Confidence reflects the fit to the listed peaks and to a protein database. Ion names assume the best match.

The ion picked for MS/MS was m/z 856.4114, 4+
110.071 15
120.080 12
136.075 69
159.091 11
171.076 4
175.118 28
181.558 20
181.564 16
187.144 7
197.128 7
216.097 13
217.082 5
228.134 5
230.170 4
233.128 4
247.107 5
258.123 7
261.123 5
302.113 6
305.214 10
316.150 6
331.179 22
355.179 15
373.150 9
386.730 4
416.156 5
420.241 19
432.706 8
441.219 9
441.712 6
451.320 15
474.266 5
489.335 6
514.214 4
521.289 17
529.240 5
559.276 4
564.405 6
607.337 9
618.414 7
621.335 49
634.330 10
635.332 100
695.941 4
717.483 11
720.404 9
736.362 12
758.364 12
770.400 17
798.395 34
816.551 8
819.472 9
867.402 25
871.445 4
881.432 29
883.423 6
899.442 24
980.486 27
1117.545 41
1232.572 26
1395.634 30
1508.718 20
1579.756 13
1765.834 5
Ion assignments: 110.071 Imm-H, 120.080 Imm-F, 136.075 Imm-Y, 159.091 Imm-W, 175.118 y1, 216.097 internal TN, 217.082 internal TD, 228.134 internal LN, 258.123 internal WA, 302.113 internal DW, 305.214 whole tag, 316.150 internal DSL, 373.150 internal DWA, 416.156 internal YDH, 420.241 b1, 474.266 y4, 521.289 b2, 529.240 internal LYDH, 559.276 y9 2+, 607.337 a3, 621.335 y5, 635.332 b3, 736.362 y6, 770.400 a4, 798.395 b4, 867.402 y7, 871.445 a5, 881.432 b5-H2O, 883.423 y14 2+, 899.442 b5, 980.486 y8, 1117.545 y9, 1232.572 y10, 1395.634 y11, 1508.718 y12, 1579.756 y13, 1765.834 y14
Matches: {"[+304.2071]-DTNYTLNTDSLDWALYDHLMDFLADR": 0.99}
Modified residues: a TMTpro tag on the N-terminus
Elemental formula: C146[13C]7H225N35[15N]2O50S
Monoisotopic mass: 3421.6097 Da
Precursor mass error: +2.0 ppm
Intensity explained: 75%
Cleavages seen: 17 of 25
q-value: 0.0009
Residues whose order the peaks leave open: L6-D12, L23-D25

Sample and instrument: The sample was obtained from Homo sapiens. Proteins were proteolysed with trypsin. These are HCD spectra acquired on Orbitrap Eclipse.